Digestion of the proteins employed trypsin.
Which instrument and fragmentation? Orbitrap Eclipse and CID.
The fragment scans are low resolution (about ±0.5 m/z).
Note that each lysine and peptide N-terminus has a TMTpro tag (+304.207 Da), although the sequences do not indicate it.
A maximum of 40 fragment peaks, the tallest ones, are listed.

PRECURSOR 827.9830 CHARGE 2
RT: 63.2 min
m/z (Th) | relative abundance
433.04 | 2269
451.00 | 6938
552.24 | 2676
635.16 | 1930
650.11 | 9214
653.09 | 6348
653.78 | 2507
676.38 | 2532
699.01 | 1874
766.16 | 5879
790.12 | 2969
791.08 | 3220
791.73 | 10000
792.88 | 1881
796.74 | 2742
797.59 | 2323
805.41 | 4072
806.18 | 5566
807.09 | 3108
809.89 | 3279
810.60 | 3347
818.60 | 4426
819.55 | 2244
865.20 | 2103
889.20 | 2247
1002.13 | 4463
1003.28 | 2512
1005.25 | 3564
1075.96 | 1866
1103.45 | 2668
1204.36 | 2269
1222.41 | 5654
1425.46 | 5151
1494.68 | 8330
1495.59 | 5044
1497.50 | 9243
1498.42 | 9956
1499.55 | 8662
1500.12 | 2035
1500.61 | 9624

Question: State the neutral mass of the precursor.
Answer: 1653.951 Da, the result of (m/z minus 1.00728) times 2.

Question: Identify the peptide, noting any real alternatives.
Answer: QNENVITTK
Match confidence: confident
Other possibilities: none close

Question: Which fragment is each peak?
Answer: [(433.04, "b(1)"), (451.00, "y(1)"), (552.24, "y(2)"), (635.16, "y(3)-H2O"), (653.09, "y(3)"), (766.16, "y(4)"), (790.12, "b(4)"), (818.60, "precursor-H2O++"), (865.20, "y(5)"), (889.20, "b(5)"), (1103.45, "b(7)"), (1204.36, "b(8)"), (1222.41, "y(8)")]

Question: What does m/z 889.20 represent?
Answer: m/z 889.20 is labelled b(5), which refers to the first 5 residues (QNENV), charge 1+.

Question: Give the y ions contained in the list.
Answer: y1, y2, y3, y4, y5 and y8.

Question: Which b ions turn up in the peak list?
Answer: b1, b4, b5, b7 and b8.